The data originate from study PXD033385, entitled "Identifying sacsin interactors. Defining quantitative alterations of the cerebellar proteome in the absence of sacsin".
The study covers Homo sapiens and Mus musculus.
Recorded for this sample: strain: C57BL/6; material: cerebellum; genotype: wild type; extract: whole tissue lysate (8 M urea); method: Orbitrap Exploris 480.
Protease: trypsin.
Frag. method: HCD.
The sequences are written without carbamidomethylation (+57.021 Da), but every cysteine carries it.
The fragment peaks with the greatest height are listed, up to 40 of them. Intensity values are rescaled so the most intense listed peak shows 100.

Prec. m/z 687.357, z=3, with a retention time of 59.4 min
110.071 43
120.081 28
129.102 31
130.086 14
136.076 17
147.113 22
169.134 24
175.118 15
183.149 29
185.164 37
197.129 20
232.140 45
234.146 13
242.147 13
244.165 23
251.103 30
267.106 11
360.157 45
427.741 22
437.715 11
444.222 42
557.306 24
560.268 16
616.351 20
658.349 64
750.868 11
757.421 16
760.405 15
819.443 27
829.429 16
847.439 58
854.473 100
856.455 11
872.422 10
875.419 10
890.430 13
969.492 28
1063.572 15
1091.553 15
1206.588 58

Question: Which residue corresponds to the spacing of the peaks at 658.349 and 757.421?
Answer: The observed gap, 99.072, agrees with the residue mass of valine (V), 99.068.

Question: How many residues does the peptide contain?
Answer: It has 20 residues.

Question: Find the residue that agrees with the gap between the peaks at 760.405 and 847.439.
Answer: The spacing of 87.034 matches serine (S), whose residue mass is 87.032.

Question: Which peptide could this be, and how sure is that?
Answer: GRAIFASGSPFDPVTLPDGR [0.99]

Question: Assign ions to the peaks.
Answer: imm. F at 120.08; int PV-CO at 169.13; y1 at 175.12; int PV at 197.13; y2 at 232.14; int PFD at 360.16; y8++ at 427.74; y4 at 444.22; y5 at 557.31; b6 at 616.35; y6 at 658.35; y7 at 757.42; b8 at 760.41; a9 at 819.44; b9-H2O at 829.43; b9 at 847.44; y8 at 854.47; y9 at 969.49; a11 at 1063.57; b11 at 1091.55; b12 at 1206.59

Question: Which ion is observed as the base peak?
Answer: m/z 854.473 is due to y8, that is, the last 8 residues (PVTLPDGR), charge 1+.

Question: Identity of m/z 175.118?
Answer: Assignment for m/z 175.118: y1, i.e. the last residue (R), charge 1+.